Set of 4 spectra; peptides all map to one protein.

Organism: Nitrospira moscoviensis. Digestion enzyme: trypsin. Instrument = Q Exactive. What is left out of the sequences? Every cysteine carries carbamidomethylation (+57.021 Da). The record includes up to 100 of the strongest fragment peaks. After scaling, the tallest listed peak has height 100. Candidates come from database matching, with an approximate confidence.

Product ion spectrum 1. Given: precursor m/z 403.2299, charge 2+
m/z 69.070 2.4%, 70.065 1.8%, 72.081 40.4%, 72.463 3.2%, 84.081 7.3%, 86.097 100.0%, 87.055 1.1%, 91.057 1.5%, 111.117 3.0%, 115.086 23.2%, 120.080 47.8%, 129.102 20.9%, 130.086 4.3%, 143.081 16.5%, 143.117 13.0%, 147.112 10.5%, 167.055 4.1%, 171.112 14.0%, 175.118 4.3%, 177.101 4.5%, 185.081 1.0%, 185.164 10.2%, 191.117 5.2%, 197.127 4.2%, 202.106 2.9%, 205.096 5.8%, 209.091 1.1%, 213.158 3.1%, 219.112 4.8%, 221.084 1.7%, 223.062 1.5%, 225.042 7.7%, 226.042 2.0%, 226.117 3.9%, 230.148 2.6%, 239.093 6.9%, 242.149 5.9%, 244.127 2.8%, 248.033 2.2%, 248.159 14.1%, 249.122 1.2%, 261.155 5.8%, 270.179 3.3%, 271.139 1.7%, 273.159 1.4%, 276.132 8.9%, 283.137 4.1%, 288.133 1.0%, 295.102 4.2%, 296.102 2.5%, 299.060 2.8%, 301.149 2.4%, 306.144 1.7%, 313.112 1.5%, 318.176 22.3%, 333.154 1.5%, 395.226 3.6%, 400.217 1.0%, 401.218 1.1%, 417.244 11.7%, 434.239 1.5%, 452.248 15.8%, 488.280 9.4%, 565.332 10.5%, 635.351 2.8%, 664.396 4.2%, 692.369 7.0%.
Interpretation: LGFAVGNK, 99%
Fragment matches: 86.097 Imm-L/I, 120.080 Imm-F, 72.081 Imm-V, 318.176 b3, 129.102 y1-H2O, 171.112 b2, 143.117 a2, 417.244 y4, 147.112 y1, 488.280 b5, 276.132 internal GFA, 84.081 Imm-K-NH3, 692.369 y7, 261.155 y2, 205.096 internal GF, 191.117 internal FA-CO, 219.112 internal FA, 177.101 internal GF-CO, 130.086 y1-NH3, 244.127 y2-NH3, 635.351 y6, 301.149 y3-NH3, 271.139 internal VGN, 87.055 Imm-N, 400.217 y4-NH3
Another precursor seems to contribute: AAVIGFTK (2+), giving 143.081 b2, 242.149 b3, 248.159 y2, 395.226 y3, 452.248 y4, 565.332 y5, 664.396 y6

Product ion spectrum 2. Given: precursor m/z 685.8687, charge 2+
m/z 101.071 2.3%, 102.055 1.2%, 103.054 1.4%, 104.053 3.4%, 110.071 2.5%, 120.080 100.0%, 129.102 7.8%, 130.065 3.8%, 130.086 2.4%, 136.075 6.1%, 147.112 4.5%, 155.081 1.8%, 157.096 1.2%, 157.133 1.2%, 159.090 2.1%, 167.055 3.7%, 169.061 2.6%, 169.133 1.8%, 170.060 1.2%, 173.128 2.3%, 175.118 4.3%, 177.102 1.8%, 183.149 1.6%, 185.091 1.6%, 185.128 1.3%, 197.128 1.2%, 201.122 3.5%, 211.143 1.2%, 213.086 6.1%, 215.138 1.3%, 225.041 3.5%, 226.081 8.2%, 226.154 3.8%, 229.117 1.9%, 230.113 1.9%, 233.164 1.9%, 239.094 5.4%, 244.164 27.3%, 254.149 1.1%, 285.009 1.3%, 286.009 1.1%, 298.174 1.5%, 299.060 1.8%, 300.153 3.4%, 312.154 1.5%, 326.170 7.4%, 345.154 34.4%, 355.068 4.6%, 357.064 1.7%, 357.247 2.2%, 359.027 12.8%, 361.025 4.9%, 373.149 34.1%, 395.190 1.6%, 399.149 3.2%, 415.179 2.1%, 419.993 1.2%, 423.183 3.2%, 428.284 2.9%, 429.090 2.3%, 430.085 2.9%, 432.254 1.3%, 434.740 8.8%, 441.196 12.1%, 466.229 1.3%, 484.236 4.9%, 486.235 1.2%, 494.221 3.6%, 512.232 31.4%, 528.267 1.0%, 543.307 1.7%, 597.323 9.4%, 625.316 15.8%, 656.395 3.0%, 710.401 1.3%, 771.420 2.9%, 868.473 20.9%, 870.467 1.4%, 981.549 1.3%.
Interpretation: ANGFLPDLDAIPK, 99%
Fragment matches: 120.080 Imm-F, 373.149 b4-NH3, 512.232 internal PDLDA, 244.164 y2, 868.473 y8, 625.316 internal PDLDAI, 441.196 internal PDLD, 434.740 y8²⁺, 226.081 b3-NH3, 129.102 y1-H2O, 326.170 internal LPD, 213.086 internal PD, 147.112 y1, 226.154 y2-H2O, 201.122 internal DL-CO, 300.153 internal LDA, 656.395 y6, 771.420 y7, 428.284 y4, 169.061 b2-NH3, 130.086 y1-NH3, 357.247 y3, 415.179 internal DLDA, 229.117 internal DL, 543.307 y5, 183.149 internal LP-CO, 185.091 internal PD-CO, 185.128 internal AI, 981.549 y9, 486.235 b5-NH3, 157.133 internal AI-CO, 211.143 internal LP

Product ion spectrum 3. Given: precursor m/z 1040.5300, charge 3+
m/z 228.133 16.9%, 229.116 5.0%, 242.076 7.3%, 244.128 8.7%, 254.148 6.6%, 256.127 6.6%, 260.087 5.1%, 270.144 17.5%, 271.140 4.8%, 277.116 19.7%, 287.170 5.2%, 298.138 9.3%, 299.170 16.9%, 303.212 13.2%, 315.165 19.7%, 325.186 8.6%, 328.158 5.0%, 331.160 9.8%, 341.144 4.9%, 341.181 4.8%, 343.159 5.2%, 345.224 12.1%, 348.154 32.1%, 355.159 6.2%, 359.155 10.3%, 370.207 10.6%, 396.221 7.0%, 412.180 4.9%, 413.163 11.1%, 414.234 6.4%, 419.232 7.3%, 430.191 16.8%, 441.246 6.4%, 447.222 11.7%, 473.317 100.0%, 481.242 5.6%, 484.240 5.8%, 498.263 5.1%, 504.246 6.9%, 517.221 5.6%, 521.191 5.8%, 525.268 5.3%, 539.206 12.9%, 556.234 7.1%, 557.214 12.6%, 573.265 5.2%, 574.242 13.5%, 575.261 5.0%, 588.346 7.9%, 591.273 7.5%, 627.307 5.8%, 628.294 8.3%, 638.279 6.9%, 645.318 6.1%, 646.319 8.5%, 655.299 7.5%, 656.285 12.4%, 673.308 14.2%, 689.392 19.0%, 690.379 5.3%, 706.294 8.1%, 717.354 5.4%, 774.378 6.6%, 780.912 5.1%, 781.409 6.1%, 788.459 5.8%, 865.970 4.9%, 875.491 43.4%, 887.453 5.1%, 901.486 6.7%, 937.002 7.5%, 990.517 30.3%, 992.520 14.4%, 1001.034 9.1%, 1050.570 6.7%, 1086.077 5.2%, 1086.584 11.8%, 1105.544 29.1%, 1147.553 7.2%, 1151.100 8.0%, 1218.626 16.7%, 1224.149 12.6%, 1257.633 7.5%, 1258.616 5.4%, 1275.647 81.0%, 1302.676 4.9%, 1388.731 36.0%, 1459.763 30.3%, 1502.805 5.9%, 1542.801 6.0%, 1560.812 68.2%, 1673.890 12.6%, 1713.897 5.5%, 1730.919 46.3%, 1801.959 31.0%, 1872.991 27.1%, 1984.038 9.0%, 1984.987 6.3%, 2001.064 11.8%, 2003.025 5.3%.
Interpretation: SNLDSGVFEAVQAAGITALGLDDSVTDGIRK, 99%
Fragment matches: 473.317 y4, 1275.647 y12, 1560.812 y15, 1730.919 y17, 875.491 y8, 1388.731 y13, 348.154 internal FEA, 1801.959 y18, 990.517 y9, 1459.763 y14, 1105.544 y10, 1872.991 y19, 315.165 b3, 277.116 internal FE, 689.392 y6, 299.170 internal AVQ, 228.133 internal NL, 430.191 b4, 1218.626 y11, 992.520 y20-NH3²⁺, 673.308 b7, 574.242 b6, 303.212 y2, 557.214 b6-NH3, 1673.890 y16, 1224.149 y24²⁺, 656.285 b7-NH3, 1086.584 y22²⁺ M+1, 2001.064 y20, 447.222 internal VFEA, 413.163 b4-NH3, 370.207 internal AVQA, 359.155 internal DSGV, 298.138 b3-NH3, 1001.034 y20²⁺, 1984.038 y20-NH3, 244.128 internal SGV, 588.346 y5, 655.299 b7-H2O, 1257.633 y12-H2O, 937.002 y19²⁺, 242.076 internal DSG-H2O, 556.234 b6-H2O, 901.486 y18²⁺, 1050.570 y21²⁺, 645.318 a7, 781.409 y15²⁺ M+1, 1542.801 y15-H2O, 788.459 y7, 517.221 b5, 1713.897 y17-NH3, 1258.616 y12-NH3, 343.159 internal NLD, 287.170 a3, 1086.077 y22²⁺, 260.087 internal DSG, 780.912 y15²⁺, 328.158 internal QAAG, 229.116 internal LD, 412.180 b4-H2O, 865.970 y17²⁺, 271.140 internal QAA

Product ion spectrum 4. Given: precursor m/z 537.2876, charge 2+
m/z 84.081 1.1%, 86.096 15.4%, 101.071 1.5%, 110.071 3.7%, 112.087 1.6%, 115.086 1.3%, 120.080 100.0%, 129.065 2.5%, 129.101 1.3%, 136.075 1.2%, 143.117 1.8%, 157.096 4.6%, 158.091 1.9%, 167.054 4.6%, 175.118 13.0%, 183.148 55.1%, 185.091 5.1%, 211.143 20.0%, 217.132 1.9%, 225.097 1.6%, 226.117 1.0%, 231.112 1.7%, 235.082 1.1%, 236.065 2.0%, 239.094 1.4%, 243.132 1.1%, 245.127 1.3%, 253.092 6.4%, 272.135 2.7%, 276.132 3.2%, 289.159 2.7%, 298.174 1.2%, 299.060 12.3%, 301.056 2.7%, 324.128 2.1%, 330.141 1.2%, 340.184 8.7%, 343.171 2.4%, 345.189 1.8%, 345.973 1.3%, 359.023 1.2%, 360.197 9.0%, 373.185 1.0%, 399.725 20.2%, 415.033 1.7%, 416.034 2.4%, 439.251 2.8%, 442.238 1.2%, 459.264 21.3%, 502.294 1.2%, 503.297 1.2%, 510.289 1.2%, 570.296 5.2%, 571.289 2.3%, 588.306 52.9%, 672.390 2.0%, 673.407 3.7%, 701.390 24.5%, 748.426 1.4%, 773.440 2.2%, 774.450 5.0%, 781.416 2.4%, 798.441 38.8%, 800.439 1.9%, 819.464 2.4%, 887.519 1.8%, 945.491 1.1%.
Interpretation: AGFPIEVANR, 99%
Fragment matches: 120.080 Imm-F, 183.148 internal PI-CO, 588.306 y5, 798.441 y7, 701.390 y6, 459.264 y4, 399.725 y7²⁺, 211.143 internal PI, 86.096 Imm-L/I, 175.118 y1, 360.197 y3, 340.184 internal PIE, 570.296 y5-H2O, 276.132 b3, 439.251 internal PIEV, 272.135 y2-NH3, 289.159 y2, 129.065 b2, 781.416 y7-NH3, 343.171 y3-NH3, 217.132 internal FP-CO, 158.091 y1-NH3, 345.189 a4, 112.087 Imm-R-NH3, 101.071 a2, 245.127 internal FP, 510.289 internal PIEVA, 442.238 y4-NH3, 243.132 internal IE, 373.185 b4

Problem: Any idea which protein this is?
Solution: Aminotransferase (dapL, A0A0K2G7A0).

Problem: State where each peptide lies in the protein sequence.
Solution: AGFPIEVANR (2-11), ANGFLPDLDAIPK (153-165), LGFAVGNK (252-259), SNLDSGVFEAVQAAGITALGLDDSVTDGIRK (270-300).

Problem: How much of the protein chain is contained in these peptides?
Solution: 62 of 391 residues covered (16%).